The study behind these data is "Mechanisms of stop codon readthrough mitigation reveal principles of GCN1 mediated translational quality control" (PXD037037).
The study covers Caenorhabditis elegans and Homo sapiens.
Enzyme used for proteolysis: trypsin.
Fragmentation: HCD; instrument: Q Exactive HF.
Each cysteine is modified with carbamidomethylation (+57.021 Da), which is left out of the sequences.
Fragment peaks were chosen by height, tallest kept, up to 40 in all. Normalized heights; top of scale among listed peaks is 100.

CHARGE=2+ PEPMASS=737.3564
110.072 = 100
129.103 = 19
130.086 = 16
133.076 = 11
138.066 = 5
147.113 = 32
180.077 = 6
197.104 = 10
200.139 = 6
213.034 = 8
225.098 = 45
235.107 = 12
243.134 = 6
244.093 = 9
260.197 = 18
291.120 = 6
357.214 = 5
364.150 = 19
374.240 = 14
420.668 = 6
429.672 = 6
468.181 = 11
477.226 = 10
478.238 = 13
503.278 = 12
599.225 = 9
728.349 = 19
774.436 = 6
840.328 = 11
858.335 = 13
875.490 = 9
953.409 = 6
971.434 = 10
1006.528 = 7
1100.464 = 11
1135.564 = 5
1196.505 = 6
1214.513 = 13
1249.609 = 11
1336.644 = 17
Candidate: HSNEMTGTIENIK
Estimated confidence: very strong
PTMs: none
Calculated mass: 1472.6929 Da
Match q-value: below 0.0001
Protein match: Uncharacterized protein C44B7.5 (C44B7.5, Q18594)
Residues: 120-132
Species: Caenorhabditis elegans
Measured neutral mass: 1472.698 Da
Fragment matches:
147.113  y(1)
260.197  y(2)
374.240  y(3)
503.278  y(4)
774.436  y(7)
875.490  y(8)
1006.528  y(9)
1135.564  y(10)
1249.609  y(11)
1336.644  y(12)
225.098  b(2)
468.181  b(4)
599.225  b(5)
858.335  b(8)
429.672  b(8) 2+
971.434  b(9)
1100.464  b(10)
1214.513  b(11)
129.103  y(1)-H2O
130.086  y(1)-NH3
357.214  y(3)-NH3
840.328  b(8)-H2O
420.668  b(8)-H2O 2+
953.409  b(9)-H2O
1196.505  b(11)-H2O
197.104  a(2)
728.349  precursor-H2O 2+
243.134  int(IE)
244.093  int(NE)
110.072  immonium H